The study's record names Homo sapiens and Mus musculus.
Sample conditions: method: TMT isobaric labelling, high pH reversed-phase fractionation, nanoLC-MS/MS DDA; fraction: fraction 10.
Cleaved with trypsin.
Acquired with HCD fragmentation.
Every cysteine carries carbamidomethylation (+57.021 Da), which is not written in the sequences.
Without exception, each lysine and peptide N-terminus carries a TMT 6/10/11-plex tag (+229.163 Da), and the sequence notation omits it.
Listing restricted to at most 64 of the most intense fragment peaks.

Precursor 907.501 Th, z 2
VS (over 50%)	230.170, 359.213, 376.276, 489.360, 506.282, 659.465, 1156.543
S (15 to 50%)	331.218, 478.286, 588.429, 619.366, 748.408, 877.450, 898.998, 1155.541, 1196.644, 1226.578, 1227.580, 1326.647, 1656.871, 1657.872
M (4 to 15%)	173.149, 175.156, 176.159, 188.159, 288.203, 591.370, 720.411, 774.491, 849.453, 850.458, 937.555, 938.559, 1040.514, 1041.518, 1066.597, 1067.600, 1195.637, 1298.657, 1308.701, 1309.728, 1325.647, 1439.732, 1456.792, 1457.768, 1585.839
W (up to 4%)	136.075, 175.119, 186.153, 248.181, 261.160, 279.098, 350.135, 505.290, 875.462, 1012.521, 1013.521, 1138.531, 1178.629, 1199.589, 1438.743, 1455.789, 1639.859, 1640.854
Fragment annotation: y1 (376.276), y2 (489.360), y3 (588.429), y4 (659.465), y5 (774.491), y6 (937.555), y7 (1066.597), y8 (1195.637), y10 (1455.789), b1 (359.213), b2 (506.282), b3 (619.366), b4 (748.408), b5 (877.450), b6 (1040.514), b7 (1155.541), b8 (1226.578), b9 (1325.647), b10 (1438.743), a1 (331.218), a2 (478.286), a3 (591.370), a4 (720.411), a5 (849.453), a6 (1012.521), prec-NH3²⁺ (898.998), internal-FL (261.160), internal-YD (279.098), internal-YDA (350.135), imm Y (136.075), intact tag (230.170), a5 13C (850.458), y6 13C (938.559), a6 13C (1013.521), b6 13C (1041.518)
Plausible peptides:
1) EFLEEYDAVLK, probability 0.99
PTMs: only the fixed ones
Molecular formula: C79[13C]8H134N14[15N]2O25
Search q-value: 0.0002
Protein: Zinc transporter ZIP10 (Slc39a10, Q6P5F6)
Location: 489-499
Taxon: Mus musculus
Neutral mass: 1812.987 Da
Order not shown by the fragments: none